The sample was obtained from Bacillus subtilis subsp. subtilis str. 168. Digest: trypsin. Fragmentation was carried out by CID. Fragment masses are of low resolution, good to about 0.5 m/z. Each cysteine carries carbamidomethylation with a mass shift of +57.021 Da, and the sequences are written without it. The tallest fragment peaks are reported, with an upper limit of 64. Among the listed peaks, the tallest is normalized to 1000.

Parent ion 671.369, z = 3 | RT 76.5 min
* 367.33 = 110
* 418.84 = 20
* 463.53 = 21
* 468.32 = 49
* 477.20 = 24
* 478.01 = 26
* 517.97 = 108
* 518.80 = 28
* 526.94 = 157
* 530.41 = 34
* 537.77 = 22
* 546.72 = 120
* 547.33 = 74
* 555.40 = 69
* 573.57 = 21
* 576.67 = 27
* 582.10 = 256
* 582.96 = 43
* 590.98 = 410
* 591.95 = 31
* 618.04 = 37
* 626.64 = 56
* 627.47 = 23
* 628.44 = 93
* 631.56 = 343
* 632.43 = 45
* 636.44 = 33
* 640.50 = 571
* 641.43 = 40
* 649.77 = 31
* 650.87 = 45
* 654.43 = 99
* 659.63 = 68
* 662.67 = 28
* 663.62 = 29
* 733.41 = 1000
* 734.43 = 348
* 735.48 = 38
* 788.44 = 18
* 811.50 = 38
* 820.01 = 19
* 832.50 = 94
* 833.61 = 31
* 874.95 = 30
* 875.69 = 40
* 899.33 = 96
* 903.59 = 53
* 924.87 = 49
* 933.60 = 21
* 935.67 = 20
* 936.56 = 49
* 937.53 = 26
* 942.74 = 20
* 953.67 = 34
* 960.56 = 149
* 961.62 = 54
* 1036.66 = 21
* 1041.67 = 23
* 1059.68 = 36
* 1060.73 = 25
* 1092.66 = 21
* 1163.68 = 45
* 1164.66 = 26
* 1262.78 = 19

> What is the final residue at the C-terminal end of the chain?
It is lysine (K).

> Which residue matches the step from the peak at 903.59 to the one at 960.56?
A residue mass of 57.02, that of glycine (G), matches the observed gap of 56.97.

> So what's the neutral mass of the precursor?
2011.085 Da, obtained as 3 × (m/z − 1.00728).

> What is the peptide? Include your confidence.
  QSGQSRPLVVGAVPFDQVK	secure

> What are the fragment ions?
y6^2+ (367.33) | b10-H2O^2+ (517.97) | b10^2+ (526.94) | y10^2+ (530.41) | b11-H2O^2+ or b11-NH3^2+ (546.72) | b11^2+ (555.40) | b12-H2O^2+ (582.10) | b12^2+ (590.98) | b13-H2O^2+ (631.56) | b13^2+ (640.50) | y6 (733.41) | y6 isotope (734.43) | y7 (832.50) | y7 isotope (833.61) | y17^2+ (899.33) | y8 (903.59) | b9 (953.67) | y9 (960.56) | y9 isotope (961.62) | y10 (1059.68) | y10 isotope (1060.73)

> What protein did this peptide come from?
Isochorismate synthase DhbC (dhbC, P45744), residues 67 to 85.